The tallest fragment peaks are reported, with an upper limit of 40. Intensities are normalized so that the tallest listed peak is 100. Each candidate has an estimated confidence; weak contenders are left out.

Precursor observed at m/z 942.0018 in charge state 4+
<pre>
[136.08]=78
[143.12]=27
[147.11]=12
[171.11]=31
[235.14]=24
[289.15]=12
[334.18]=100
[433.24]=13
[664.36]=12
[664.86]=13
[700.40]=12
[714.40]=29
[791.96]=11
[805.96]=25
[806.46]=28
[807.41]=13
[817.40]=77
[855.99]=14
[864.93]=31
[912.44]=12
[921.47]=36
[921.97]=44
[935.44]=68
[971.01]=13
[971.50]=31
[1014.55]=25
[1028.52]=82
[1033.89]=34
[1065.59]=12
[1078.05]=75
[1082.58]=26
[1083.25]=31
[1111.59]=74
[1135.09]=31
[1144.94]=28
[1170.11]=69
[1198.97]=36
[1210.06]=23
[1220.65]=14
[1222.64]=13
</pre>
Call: VAYVSFGPHAGKLVAIVDVIDQNRALVDGPC(+57.02)TQVR (probable)
Modifications: carbamidomethylation on C31
Elemental formula: C167H270N48O49S
Explained intensity: 70%
Backbone bonds with an ion: 15 of 34
Source protein: Large ribosomal subunit protein eL14 (RPL14, P50914)
Species: Homo sapiens
Measured neutral mass: 3763.978 Da
Order not fixed by the main ion series: F6-G7, P8-L13, A15-I16, Q22-D28, G29-R35
Annotation: 334.18 -> b3 | 1028.52 -> y18²⁺ | 136.08 -> imm. Y | 817.40 -> y7 | 1078.05 -> y19²⁺ | 1111.59 -> y31³⁺ | 1170.11 -> y21²⁺ | 921.97 -> y16²⁺+i | 1198.97 -> y33³⁺ | 921.47 -> y16²⁺ | 171.11 -> b2 | 864.93 -> y15²⁺ | 806.46 -> b16²⁺+i | 143.12 -> a2 | 1082.58 -> y30³⁺ | 1014.55 -> y28³⁺ | 805.96 -> b16²⁺ | 664.86 -> b13²⁺+i | 971.01 -> y17²⁺ | 807.41 -> y14²⁺ | 433.24 -> b4 | 1222.64 -> y34³⁺ | 664.36 -> b13²⁺

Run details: Origin (species): Homo sapiens. Experimental condition: strain: K562; material: cytoplasmic fraction; extract: total protein; method: nanoLC-MS/MS Q Exactive Plus, data-dependent; fraction: unfractionated. For digestion, trypsin was used. Spectra were acquired by HCD fragmentation.